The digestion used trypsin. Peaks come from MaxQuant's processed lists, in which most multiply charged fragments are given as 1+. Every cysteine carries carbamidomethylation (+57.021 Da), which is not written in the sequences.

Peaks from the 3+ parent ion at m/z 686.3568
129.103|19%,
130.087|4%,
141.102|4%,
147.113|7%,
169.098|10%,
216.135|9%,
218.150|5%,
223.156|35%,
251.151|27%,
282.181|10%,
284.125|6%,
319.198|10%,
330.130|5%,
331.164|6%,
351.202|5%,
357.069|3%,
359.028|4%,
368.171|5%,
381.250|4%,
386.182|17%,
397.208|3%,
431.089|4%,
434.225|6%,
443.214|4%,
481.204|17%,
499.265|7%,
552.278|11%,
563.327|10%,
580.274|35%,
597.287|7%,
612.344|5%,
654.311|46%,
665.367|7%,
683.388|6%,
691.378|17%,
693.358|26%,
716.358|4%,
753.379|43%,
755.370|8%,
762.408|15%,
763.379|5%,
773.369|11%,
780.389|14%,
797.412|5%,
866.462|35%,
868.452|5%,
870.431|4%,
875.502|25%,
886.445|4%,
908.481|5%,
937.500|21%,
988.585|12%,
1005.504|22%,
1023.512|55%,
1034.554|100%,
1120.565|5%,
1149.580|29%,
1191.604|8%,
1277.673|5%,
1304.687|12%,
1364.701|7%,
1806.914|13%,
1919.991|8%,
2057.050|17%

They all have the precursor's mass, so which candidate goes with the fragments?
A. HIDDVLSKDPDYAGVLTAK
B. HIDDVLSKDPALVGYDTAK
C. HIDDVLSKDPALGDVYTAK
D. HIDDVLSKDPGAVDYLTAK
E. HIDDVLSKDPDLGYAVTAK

B, i.e. HIDDVLSKDPALVGYDTAK. Matching b and y ions: 18 for A, 25 for B, 22 for C, 18 for D and 18 for E.

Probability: 99%
Fragment ions: 1034.554 y10; 1023.512 b9; 654.311 y6; 753.379 y7; 580.274 b5; 223.156 a2; 866.462 y8; 1149.580 y11; 251.151 b2; 693.358 b6; 1005.504 b9-H2O; 937.500 y9; 129.103 y1-H2O; 2057.050 prec; 481.204 b4; 780.389 b7; 1806.914 y17; 1304.687 b12; 552.278 b10-NH3++; 282.181 int(PAL); 169.098 int(PA); 319.198 y3; 216.135 int(SK); 1919.991 y18; 1191.604 b11; 597.287 y5; 1364.701 y13; 147.113 y1; 665.367 a6; 434.225 y4; 284.125 int(DPA); 331.164 int(SKD); 330.130 int(DDV); 1277.673 y12; 1120.565 b10; 908.481 b8; 218.150 y2; 141.102 int(PA-CO); 443.214 int(IDDV); 381.250 int(PALV); 130.087 y1-NH3; 397.208 int(DPAL)